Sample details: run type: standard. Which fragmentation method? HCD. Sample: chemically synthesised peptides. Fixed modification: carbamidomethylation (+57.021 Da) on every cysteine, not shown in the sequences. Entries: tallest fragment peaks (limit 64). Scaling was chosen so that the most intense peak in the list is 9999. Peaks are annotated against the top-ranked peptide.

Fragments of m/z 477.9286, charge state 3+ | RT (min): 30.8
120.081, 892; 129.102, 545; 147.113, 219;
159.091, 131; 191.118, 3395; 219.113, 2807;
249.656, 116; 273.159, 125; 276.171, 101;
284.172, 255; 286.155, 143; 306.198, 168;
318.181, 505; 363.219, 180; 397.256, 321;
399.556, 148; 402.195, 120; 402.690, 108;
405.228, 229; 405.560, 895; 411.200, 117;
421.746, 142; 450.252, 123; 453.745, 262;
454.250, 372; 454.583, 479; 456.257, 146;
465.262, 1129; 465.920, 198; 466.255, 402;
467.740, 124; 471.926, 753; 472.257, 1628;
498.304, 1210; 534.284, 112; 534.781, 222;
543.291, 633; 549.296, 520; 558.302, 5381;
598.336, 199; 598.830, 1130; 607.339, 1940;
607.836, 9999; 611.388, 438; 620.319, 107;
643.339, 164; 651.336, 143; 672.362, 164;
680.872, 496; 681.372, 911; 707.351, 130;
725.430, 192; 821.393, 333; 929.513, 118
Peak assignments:
147.113	y1
284.172	y2
397.256	y3
498.304	y4
249.656	y4(2+)
611.388	y5
306.198	y5(2+)
725.430	y6
363.219	y6(2+)
450.252	y8(2+)
543.291	y9(2+)
607.339	y10(2+)
405.228	y10(3+)
680.872	y11(2+)
454.250	y11(3+)
219.113	b2
620.319	b5
707.351	b6
821.393	b7
411.200	b7(2+)
467.740	b8(2+)
643.339	b11(2+)
129.102	y1-H2O
534.284	y9-H2O(2+)
534.781	y9-NH3(2+)
598.336	y10-H2O(2+)
598.830	y10-NH3(2+)
672.362	y11-NH3(2+)
402.195	b7-H2O(2+)
402.690	b7-NH3(2+)
191.118	a2
471.926	precursor-H2O(3+)
472.257	precursor-NH3(3+)
276.171	FK internal
120.081	immonium F
159.091	immonium W
454.583	y11(3+) M+1
Peptide matches:
  AFKWSSNLTIHK (almost certain, 99%)
Modified residues: none
Precursor mass error: -2.1 ppm
Matched intensity: 49%
Neutral mass: 1430.764 Da